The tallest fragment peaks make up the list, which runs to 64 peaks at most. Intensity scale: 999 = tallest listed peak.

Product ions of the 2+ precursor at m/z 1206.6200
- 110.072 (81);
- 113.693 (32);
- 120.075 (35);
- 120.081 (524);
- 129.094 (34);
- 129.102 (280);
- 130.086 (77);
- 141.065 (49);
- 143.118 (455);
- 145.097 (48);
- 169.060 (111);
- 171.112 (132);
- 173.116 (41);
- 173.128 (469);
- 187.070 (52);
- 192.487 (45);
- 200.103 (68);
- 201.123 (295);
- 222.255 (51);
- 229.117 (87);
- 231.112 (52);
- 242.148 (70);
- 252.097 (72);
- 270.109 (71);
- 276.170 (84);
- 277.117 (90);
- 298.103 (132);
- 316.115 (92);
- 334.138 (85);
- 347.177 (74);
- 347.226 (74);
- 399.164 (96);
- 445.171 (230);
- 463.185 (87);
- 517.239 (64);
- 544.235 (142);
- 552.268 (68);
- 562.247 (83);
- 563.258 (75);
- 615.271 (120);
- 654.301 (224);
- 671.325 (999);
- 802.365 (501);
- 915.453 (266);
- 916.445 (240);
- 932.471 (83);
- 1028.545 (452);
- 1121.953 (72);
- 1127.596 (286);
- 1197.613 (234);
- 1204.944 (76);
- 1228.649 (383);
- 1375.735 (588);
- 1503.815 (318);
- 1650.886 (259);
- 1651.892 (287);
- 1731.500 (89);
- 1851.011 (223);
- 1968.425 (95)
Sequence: EGEFVAQFKFTVLLMPNGPMR at M+1
Probability correct: 0.90
Elemental formula: C111H171N27O29S2
Share of listed intensity explained: 77%
Bond coverage: 13 of 20
Peaks accounted for: 120.081 is imm(F) | 143.118 is int. VA-CO | 169.060 is b2-H2O | 171.112 is int. VA | 173.128 is int. TV-CO | 187.070 is b2 | 200.103 is int. AQ | 201.123 is int. TV | 276.170 is int. FK | 277.117 is int. EF | 298.103 is b3-H2O | 316.115 is b3 | 334.138 is int. GEF | 445.171 is b4-H2O | 463.185 is b4 | 544.235 is b5-H2O | 562.247 is b5 | 615.271 is b6-H2O | 654.301 is y6-NH3 | 671.325 is y6 | 802.365 is y7 | 915.453 is y8 | 1028.545 is y9 | 1127.596 is y10 | 1197.613 is p-NH3^2 | 1228.649 is y11 | 1375.735 is y12 | 1503.815 is y13 | 1650.886 is y14 | 1651.892 is y14 isotope

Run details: The origin of the sample is Homo sapiens. The protease here was trypsin. Fragmented using HCD.